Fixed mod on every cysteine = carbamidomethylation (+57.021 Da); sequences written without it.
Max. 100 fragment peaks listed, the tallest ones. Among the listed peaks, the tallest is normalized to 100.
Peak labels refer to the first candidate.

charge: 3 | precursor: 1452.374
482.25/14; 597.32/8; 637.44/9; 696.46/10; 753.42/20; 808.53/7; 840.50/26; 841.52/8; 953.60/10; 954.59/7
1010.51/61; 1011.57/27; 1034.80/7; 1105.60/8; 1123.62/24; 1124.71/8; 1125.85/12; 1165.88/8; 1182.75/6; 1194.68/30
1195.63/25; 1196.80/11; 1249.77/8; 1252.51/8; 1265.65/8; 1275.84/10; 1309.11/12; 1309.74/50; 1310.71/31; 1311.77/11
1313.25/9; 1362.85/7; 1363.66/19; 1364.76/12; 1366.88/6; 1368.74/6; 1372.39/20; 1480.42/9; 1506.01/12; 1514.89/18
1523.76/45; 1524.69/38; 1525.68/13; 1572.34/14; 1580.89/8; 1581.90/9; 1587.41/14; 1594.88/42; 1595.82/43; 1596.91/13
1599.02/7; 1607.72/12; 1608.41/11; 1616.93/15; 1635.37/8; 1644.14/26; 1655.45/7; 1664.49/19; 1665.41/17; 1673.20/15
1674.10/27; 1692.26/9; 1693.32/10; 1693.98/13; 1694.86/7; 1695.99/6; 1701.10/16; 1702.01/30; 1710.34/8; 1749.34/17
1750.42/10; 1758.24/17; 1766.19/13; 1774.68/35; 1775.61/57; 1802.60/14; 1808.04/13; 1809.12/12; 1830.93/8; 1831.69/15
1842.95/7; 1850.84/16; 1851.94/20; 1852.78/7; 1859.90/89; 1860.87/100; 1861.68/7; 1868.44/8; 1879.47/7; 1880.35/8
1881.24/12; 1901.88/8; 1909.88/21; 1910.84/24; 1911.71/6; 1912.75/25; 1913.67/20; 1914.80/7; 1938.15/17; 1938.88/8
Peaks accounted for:
482.25,y4
597.32,y5
696.46,y6
753.42,y7
840.50,y8
953.60,y9
1010.51,y10
1123.62,y11
1194.68,y12
1309.74,y13
1594.88,y16
1693.98,y17
1938.15,y19
1587.41,y30^2
1774.68,y33^2
1831.69,y34^2
1859.90,y35^2
637.44,b5
1182.75,b10
1616.93,b29^2
1673.20,b30^2
1702.01,b31^2
1758.24,b32^2
1635.37,y31-H2O^2
1372.39,b24-H2O^2
1514.89,b27-H2O^2
1572.34,b28-H2O^2
1664.49,b30-H2O^2
1749.34,b32-H2O^2
1105.60,y22^2 or y11-H2O
1523.76,y15 or b27^2
841.52,y8 iso1
1011.57,y10 iso1
1124.71,y11 iso1
1195.63,y12 iso1
1310.71,y13 iso1
1595.82,y16 iso1
1694.86,y17 iso1
Proposed sequence: FDFQVGLFNNSEEDRISFNASEN[+0.9840]VATLDALGLSGVDFSTK (prob. 0.40); FDFQVGLFNNSEEDRISFN[+0.9840]ASENVATLDALGLSGVDFSTK (prob. 0.25)
These differ only in where the modification sits.
Neutral mass: 4354.100 Da

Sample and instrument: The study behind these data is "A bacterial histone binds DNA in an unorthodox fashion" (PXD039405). Recorded for this sample: organism: Bdellovibrio bacteriovorus; material: cells; extract: sucrose gradient top fraction (soluble cytosolic proteins); method: LTQ Orbitrap Velos, CID, 120 min stepped gradient. The peptides come from proteins digested with trypsin. The peptide ions were fragmented by CID. MS2 resolution: low (0.5 m/z tolerance).